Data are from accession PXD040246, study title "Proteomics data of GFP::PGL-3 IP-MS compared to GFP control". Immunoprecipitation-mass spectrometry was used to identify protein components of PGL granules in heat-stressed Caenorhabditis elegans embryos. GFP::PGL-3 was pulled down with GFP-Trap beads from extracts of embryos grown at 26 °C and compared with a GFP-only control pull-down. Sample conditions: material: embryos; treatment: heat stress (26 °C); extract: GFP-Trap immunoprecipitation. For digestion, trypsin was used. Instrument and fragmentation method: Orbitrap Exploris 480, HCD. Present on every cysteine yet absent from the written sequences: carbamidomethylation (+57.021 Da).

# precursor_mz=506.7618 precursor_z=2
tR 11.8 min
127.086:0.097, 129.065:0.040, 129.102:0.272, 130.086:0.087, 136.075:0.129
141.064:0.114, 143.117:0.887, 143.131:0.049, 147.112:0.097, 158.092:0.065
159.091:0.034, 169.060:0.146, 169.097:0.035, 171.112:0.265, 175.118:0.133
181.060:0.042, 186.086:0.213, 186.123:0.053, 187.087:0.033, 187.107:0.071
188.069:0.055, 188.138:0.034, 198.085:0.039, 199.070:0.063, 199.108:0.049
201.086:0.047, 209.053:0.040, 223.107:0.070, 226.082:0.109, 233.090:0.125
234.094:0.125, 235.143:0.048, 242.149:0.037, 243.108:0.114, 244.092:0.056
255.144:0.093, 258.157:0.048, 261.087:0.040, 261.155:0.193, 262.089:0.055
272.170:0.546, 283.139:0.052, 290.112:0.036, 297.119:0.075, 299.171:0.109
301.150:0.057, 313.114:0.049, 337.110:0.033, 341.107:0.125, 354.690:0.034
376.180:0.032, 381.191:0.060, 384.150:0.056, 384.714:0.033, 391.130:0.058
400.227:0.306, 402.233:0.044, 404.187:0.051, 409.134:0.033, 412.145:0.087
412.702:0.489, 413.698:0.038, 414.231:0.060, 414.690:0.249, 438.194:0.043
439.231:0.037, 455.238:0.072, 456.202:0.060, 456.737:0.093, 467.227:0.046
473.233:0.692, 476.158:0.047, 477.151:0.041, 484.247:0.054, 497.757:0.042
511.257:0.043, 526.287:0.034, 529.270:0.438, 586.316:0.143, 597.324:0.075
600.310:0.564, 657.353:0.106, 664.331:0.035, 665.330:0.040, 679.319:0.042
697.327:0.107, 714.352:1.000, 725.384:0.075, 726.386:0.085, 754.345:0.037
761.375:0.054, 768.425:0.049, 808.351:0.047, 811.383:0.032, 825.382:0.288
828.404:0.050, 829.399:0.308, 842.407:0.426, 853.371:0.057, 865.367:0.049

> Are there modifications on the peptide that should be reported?
The answer is no.

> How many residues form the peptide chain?
Residues: 9.

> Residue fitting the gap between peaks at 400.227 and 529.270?
The difference is 129.043, which corresponds to glutamate (E), residue mass 129.043.

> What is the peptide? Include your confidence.
GLQNAEQPR
Estimated confidence: confident

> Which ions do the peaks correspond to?
714.352: y6
143.117: a2
600.310: y5
272.170: y2
412.702: y7-H2O 2+
529.270: y4
842.407: y7
400.227: y3
825.382: y7-NH3
171.112: b2
186.086: int. NA
175.118: y1
243.108: int. QN
299.171: b3
697.327: y6-NH3
255.144: y2-NH3
158.092: y1-NH3
484.247: b5
201.086: int. AE
467.227: b5-NH3
511.257: y4-H2O
497.757: p-H2O 2+
242.149: int. LQ

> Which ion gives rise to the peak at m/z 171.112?
The peak at m/z 171.112 is assigned to b2, which represents the first 2 residues (GL), charge 1+.

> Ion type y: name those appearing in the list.
y1, y2, y3, y4, y5, y6 and y7.

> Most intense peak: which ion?
The peak at m/z 714.352 belongs to y6, i.e. the last 6 residues (NAEQPR), charge 1+.

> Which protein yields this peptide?
E3 ubiquitin-protein ligase UBR5 (ubr-5, G5EDT9), residues 2630 to 2638.